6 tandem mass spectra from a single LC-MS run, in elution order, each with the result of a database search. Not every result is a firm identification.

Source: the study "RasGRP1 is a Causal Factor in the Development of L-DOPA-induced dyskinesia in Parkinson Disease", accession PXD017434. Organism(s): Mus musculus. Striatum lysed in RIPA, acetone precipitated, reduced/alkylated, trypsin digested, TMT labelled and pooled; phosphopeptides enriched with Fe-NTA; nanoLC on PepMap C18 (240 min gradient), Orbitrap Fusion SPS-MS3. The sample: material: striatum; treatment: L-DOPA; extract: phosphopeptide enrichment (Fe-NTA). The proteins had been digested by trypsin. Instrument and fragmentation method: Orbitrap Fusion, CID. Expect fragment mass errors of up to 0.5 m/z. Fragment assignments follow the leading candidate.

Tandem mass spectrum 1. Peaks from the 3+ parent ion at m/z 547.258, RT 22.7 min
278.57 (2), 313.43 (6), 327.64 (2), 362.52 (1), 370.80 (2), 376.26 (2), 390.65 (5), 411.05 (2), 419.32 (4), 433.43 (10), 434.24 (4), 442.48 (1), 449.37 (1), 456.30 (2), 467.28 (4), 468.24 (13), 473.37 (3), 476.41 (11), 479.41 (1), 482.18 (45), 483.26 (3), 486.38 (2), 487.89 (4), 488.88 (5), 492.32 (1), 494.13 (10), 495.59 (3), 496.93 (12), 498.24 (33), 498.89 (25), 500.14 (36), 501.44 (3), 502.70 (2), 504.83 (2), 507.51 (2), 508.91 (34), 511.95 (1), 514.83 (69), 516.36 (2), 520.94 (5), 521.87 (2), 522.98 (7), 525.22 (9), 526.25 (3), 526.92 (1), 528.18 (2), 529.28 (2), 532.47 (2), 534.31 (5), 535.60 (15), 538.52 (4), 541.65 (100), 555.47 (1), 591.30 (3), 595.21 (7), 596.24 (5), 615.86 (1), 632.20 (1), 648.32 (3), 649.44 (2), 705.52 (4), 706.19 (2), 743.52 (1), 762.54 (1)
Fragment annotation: b5-H3PO4 2+ (390.65), b6-H3PO4 2+ (419.32), y2 (433.43), y2 iso1 (434.24), b6 2+ (468.24), b8-H3PO4 2+ (476.41), y9 2+ (494.13), b7 2+ (496.93), precursor-H3PO4 3+ (514.83), b8 2+ (525.22), y3 (534.31), precursor-H2O 3+ (541.65), y4 (591.30), y5 (648.32), y6 (705.52)
Match: [TMT6plex]-RTS[Phospho]S[Phospho]GGGGGTGK[TMT6plex], 65% / [TMT6plex]-RT[Phospho]SS[Phospho]GGGGGTGK[TMT6plex], 25%
From protein: ERC protein 2 (Erc2, Q6PH08)

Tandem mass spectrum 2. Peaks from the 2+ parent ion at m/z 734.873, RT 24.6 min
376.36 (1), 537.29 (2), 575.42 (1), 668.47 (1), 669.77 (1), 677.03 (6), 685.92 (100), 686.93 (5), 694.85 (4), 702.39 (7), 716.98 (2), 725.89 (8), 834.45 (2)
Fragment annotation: y1 (376.36), b3-H3PO4 (537.29), y3 (575.42), b4-H3PO4 (668.47), precursor-H3PO4 2+ (685.92), precursor-H2O 2+ (725.89)
Match: [TMT6plex]-THS[Phospho]MQQAK[TMT6plex], 65% / [TMT6plex]-T[Phospho]HSMQQAK[TMT6plex], 35%
From protein: Oxidation resistance protein 1 (Oxr1, Q4KMM3)

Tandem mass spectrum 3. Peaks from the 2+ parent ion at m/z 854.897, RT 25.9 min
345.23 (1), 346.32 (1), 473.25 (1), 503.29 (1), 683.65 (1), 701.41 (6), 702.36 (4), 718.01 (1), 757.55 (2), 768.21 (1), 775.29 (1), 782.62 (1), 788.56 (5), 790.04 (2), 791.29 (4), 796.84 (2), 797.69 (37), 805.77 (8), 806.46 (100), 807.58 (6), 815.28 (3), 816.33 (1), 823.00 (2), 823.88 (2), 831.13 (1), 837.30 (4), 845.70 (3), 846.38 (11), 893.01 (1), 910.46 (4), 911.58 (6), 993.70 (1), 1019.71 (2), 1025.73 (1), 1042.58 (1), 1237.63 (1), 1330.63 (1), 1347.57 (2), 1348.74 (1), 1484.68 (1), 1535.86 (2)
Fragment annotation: y7 (701.41), y8 (788.56), precursor-H2O 2+ (845.70), b7-H3PO4 (910.46)
Match: [TMT6plex]-DQGHS[Phospho]SSPTGSLAR, 55% / [TMT6plex]-DQGHSS[Phospho]SPTGSLAR, 35% / [TMT6plex]-DQGHSSS[Phospho]PTGSLAR, 10%
From protein: NHS-like protein 2 (Nhsl2, B1AXH1)

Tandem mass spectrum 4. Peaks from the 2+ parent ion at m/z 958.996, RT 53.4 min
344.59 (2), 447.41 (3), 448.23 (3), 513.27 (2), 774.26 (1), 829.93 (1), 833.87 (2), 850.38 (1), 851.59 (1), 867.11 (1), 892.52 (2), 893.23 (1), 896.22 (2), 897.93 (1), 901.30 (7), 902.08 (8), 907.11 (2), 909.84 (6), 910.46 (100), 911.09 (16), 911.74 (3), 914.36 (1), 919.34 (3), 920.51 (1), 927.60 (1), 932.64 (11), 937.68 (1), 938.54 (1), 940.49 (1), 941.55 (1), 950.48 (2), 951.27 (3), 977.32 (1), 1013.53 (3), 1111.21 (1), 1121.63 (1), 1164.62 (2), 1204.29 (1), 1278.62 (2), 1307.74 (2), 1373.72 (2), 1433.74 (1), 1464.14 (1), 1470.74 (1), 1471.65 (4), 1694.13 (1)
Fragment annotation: y2 (447.41), precursor-H3PO4 2+ (910.46), y12-H3PO4 (1433.74)
Match: [TMT6plex]-RSS[Phospho]LNSINSSDAK[TMT6plex], 40% / [TMT6plex]-RS[Phospho]SLNSINSSDAK[TMT6plex], 40% / [TMT6plex]-RSSLNS[Phospho]INSSDAK[TMT6plex], 5%
From protein: Dual specificity calcium/calmodulin-dependent 3',5'-cyclic nucleotide phosphodiesterase 1C (Pde1c, Q64338)

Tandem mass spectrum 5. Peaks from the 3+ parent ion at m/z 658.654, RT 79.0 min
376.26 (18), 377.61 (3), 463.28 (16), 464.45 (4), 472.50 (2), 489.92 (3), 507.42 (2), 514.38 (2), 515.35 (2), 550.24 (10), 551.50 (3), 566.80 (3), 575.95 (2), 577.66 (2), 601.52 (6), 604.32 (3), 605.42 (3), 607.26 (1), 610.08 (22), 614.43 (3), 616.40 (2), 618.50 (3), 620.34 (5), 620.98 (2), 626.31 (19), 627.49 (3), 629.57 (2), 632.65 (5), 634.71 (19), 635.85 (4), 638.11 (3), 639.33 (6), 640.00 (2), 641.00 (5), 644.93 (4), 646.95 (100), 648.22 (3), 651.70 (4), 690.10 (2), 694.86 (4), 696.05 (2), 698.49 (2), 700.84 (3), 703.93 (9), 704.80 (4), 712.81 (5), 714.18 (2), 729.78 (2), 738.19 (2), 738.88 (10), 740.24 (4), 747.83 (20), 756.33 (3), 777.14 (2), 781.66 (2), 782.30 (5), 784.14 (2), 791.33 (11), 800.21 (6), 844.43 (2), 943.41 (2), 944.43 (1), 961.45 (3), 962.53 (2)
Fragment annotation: y1 (376.26), y2 (463.28), y2 iso1 (464.45), y3 (550.24), precursor-H3PO4 3+ (626.31), b12-H2O 2+ (703.93), b14-H2O 2+ or b14-NH3 2+ (791.33), b7 (961.45)
Match: [TMT6plex]-SSSFGS[Phospho]VSTSSTSSK[TMT6plex], 25% / [TMT6plex]-SSSFGSVS[Phospho]TSSTSSK[TMT6plex], 15% / [TMT6plex]-SSS[Phospho]FGSVSTSSTSSK[TMT6plex], 15% / [TMT6plex]-SS[Phospho]SFGSVSTSSTSSK[TMT6plex], 10%

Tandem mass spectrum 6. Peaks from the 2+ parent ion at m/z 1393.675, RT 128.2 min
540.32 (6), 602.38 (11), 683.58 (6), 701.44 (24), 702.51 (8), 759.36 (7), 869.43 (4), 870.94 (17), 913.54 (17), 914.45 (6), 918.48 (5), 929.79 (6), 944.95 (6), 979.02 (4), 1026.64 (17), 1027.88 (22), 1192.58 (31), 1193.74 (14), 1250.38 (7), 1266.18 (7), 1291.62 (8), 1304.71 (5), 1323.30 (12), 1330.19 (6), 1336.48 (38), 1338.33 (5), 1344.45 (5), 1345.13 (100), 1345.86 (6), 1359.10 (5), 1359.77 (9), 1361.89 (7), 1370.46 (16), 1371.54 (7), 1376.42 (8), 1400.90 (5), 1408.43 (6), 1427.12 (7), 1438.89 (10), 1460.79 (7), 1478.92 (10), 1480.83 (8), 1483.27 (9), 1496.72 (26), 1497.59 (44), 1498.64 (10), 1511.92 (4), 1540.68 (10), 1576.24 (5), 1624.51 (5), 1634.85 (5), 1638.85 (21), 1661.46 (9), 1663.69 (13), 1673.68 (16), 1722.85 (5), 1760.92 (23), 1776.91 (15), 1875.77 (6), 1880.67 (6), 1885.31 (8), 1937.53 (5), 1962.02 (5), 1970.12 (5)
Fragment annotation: b4 (602.38), b5-H2O (683.58), b5 (701.44), b5 iso1 (702.51), b7 (913.54), b7 iso1 (914.45), b8 (1026.64), b10-H3PO4 (1192.58), b10-H3PO4 iso1 (1193.74), precursor-H3PO4 2+ (1345.13), a11 (1359.77), y15 (1496.72), y16 (1663.69), y17 (1760.92)
Match: [TMT6plex]-AAETVPDLPS[Phospho]PPTEAPAPASNTSTR, 70% / [TMT6plex]-AAETVPDLPSPPTEAPAPAS[Phospho]NTSTR, 5% / [TMT6plex]-AAETVPDLPSPPTEAPAPASNTS[Phospho]TR, 5%